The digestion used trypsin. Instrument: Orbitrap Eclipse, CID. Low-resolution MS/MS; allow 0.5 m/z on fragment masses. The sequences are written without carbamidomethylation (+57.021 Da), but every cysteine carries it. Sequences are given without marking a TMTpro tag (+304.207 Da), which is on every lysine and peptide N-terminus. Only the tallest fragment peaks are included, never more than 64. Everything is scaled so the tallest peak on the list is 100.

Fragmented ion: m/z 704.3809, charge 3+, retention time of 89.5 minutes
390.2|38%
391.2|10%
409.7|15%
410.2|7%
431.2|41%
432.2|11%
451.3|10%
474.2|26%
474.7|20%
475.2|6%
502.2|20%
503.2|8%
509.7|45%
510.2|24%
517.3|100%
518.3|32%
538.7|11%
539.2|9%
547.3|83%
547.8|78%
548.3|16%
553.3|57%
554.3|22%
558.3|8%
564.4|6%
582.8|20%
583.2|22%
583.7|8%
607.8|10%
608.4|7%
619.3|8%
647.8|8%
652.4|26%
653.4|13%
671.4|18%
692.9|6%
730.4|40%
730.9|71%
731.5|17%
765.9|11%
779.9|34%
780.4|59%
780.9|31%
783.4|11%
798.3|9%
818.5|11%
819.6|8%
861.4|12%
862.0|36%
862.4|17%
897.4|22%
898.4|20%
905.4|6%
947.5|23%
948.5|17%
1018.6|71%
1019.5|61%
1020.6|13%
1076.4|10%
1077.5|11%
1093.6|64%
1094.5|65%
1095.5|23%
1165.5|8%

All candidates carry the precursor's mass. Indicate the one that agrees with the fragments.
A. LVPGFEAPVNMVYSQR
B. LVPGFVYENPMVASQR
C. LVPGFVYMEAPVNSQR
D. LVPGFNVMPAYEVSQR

A, that is, LVPGFEAPVNMVYSQR. b and y ions that find a matching peak: 15 for A, 7 for B, 6 for C and 8 for D.

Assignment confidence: high, 99%
Peak identities: 390.2 is y3+, 391.2 is y3+ isotope, 517.3 is b2+, 518.3 is b2+ isotope, 547.3 is y9++, 553.3 is y4+, 554.3 is y4+ isotope, 558.3 is b8++, 583.2 is y10++, 607.8 is b9++, 647.8 is y11++, 652.4 is y5+, 671.4 is b4+, 730.4 is b11++, 780.4 is b12++, 783.4 is y6+, 798.3 is y14++, 818.5 is b5+, 862.0 is b13++, 897.4 is y7+, 947.5 is b6+, 948.5 is b6+ isotope, 1018.6 is b7+, 1093.6 is y9+